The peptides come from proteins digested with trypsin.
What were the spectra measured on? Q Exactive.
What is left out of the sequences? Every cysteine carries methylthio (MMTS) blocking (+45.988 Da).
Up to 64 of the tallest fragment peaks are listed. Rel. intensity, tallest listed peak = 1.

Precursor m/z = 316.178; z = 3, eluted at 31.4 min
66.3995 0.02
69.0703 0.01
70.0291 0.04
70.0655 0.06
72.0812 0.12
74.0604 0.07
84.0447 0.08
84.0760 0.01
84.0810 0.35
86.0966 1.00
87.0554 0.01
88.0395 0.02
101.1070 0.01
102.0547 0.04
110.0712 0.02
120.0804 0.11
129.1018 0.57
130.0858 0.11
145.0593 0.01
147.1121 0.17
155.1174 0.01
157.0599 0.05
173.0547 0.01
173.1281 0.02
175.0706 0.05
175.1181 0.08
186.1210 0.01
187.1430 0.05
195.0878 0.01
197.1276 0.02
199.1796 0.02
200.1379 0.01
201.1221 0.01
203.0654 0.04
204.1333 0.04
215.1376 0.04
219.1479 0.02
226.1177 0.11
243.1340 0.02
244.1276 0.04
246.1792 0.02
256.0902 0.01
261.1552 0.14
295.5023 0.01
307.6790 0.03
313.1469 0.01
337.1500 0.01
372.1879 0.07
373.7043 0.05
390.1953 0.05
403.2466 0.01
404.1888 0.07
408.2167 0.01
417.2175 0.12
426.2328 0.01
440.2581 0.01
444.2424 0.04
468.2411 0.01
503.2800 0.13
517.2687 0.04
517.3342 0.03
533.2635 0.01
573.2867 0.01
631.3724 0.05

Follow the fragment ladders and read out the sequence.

Precursor at m/z 316.178 and 3+, hence neutral mass 945.512 Da.

Reading from the C-terminal end, the y series starts at water plus a proton (19.018):
y1 147.1121: +128.0943 = K
y2 261.1552: +114.0431 = N
y3 390.1953: +129.0401 = E
y4 503.2800: +113.0847 = L/I
y5 631.3724: +128.0924 = K
Spacing between the final y ion and MH+: 315.15 = an unresolved gap

We read the b series from the N-terminus, starting from a proton (1.007):
b2 201.1221: +200.1148 = a gap that could be L/I + S, or T + V
b4 444.2424: +243.1203 = a gap that could be D + K, or G + W, or R + S

Across the two ladders, b 201.1221 to the complement of y 631.3724: 115.03 = D

That gives [gap 200.1148]DKLENK; these steps do not settle the rest. Leu and Ile weigh the same, so both are written L.

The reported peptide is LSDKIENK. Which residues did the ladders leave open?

Gap 200.1148 -> LS (200.116)
Calculated mass 945.513 Da; observed 945.512 Da.

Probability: 0.99
Matched peaks:
- y1, 147.11
- y1(2+), 74.06
- y2, 261.16
- y3, 390.20
- y4, 503.28
- y5, 631.37
- y6(2+), 373.70
- y7(2+), 417.22
- b2, 201.12
- b4, 444.24
- y1-H2O, 129.10
- y1-NH3, 130.09
- y2-NH3, 244.13
- y3-H2O, 372.19
- y4-H2O(2+), 243.13
- y5-NH3(2+), 307.68
- y7-H2O(2+), 408.22
- b4-H2O, 426.23
- a2, 173.13
- int(SD-CO), 175.07
- int(SD), 203.07
- Imm-E-H2O, 84.04
- Imm-K-NH3, 84.08
- Imm-L/I, 86.10
- Imm-N, 87.06
- Imm-D, 88.04
- Imm-K, 101.11
- Imm-E, 102.05